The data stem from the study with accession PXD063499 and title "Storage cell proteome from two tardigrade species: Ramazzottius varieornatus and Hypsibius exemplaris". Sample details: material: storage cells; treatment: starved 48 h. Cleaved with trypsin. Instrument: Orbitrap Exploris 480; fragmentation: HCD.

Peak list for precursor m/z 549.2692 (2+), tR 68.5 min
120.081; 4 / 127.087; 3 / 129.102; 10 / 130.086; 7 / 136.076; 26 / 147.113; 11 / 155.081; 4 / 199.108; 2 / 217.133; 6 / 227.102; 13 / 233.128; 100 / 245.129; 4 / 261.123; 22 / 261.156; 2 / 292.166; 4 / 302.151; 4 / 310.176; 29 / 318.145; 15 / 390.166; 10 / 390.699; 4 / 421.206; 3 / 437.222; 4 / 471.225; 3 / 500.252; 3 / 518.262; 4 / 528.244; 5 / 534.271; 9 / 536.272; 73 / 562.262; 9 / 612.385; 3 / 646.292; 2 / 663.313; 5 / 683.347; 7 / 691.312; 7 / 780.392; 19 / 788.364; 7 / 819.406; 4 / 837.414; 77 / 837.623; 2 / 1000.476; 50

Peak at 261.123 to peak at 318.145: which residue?
The gap is 57.022, which matches glycine (G), residue mass 57.021.

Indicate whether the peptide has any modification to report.
No, none to report.

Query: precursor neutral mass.
Evaluating 2 × (m/z − 1.00728) gives 1096.524 Da.

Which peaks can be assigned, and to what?
mz,ion
147.113,y1 +K
310.176,y2 +Y
536.272,y4 +PE
780.392,y6 +PF
390.699,y6^2+
837.414,y7 +G
1000.476,y8 +Y
261.123,b2 +PY
318.145,b3 +G
562.262,b5 +PF
788.364,b7 +PE
129.102,y1-H2O
130.086,y1-NH3
292.166,y2-H2O
421.206,y3-H2O
518.262,y4-H2O
819.406,y7-H2O
233.128,a2
534.271,a5
127.087,internal-GP-CO
155.081,internal-GP
199.108,internal-PE-CO
217.133,internal-PF-CO
227.102,internal-PE
245.129,internal-PF
302.151,internal-GPF
390.166,internal-PEY
471.225,internal-PFPE
120.081,F immonium
136.076,Y immonium

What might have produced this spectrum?
PYGPFPEYK
Reliability: very strong, 99%

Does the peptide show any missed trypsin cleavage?
There are none.

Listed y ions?
y1, y2, y4, y6, y7 and y8.

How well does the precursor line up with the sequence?
A theoretical m/z of 549.2687 puts the error at +0.8 ppm.

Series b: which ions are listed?
b2, b3, b5 and b7.